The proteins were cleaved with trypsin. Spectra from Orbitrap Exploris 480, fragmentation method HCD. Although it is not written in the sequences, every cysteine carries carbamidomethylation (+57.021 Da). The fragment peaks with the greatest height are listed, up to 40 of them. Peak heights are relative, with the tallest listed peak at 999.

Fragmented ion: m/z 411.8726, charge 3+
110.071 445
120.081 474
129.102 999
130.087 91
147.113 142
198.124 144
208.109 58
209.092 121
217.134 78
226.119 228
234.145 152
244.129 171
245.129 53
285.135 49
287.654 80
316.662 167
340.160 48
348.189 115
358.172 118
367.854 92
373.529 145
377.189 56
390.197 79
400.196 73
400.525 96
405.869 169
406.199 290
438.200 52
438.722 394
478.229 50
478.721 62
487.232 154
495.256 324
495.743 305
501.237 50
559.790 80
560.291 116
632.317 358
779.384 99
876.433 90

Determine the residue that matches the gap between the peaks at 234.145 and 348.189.
Here the gap is 114.044, a match for asparagine (N) with its residue mass of 114.043.

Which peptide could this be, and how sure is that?
N(deam)KNPFHFNSK - 98%

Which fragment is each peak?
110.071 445 imm. H
120.081 474 imm. F
129.102 999 y1-H2O
130.087 91 y1-NH3
147.113 142 y1
198.124 144 none
208.109 58 none
209.092 121 none
217.134 78 int(PF-CO)
226.119 228 b2-H2O
234.145 152 y2
244.129 171 b2
245.129 53 int(PF)
285.135 49 int(FH)
287.654 80 none
316.662 167 y5 2+
340.160 48 b3-H2O
348.189 115 y3
358.172 118 b3
367.854 92 none
373.529 145 y9 3+
377.189 56 none
390.197 79 y6 2+
400.196 73 none
400.525 96 none
405.869 169 prec-H2O 3+
406.199 290 prec-NH3 3+
438.200 52 b4-NH3
438.722 394 y7 2+
478.229 50 y4-NH3
478.721 62 none
487.232 154 y8-NH3 2+
495.256 324 y4
495.743 305 y8 2+
501.237 50 none
559.790 80 y9 2+
560.291 116 none
632.317 358 y5
779.384 99 y6
876.433 90 y7